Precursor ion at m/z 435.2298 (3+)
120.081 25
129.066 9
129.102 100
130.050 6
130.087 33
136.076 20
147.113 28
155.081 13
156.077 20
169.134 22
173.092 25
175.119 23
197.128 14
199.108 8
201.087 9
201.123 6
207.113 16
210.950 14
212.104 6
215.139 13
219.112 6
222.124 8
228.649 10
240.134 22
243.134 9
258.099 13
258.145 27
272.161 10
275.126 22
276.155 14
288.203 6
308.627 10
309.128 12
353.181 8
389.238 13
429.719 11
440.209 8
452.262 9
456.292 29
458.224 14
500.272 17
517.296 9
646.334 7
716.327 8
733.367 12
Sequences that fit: {"AEKELSEQIEK": 0.99}
PTMs: none | Calculated monoisotopic mass: 1302.6667 Da | Precursor error: +0.7 ppm | Share of listed intensity explained: 44% | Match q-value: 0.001 | Protein match: Ezrin (Ezr, P26040) | Organism: Mus musculus | Measured neutral mass: 1302.668 Da | Residues the ladder does not order: A1-E2, K3-E4
Matched peaks: y1-18 129.102, y1-17 130.087, y1 147.113, y2-18 258.145, a2 173.092, y4-17 500.272, b4 458.224, y2 276.155, y3 389.238, y6 733.367, b2 201.087, y4 517.296, b4-18 440.209, y5 646.334

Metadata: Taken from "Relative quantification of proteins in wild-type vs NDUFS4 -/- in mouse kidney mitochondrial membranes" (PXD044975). Sampled organism(s): Mus musculus. The study examines how loss of complex I subunit NDUFS4, in a mouse model of Leigh syndrome, affects complex I structure, assembly and function. This dataset gives label-free relative quantification of proteins in kidney mitochondrial membranes from wild-type and ndufs4 knockout littermates, with repeated injections of one sample per genotype. The sample: material: kidney mitochondrial membranes; genotype: wild type; health: healthy; time: age 4-5 weeks. Digestion: trypsin. The peptide ions were fragmented by HCD; the mass spectrometer was Q Exactive HF.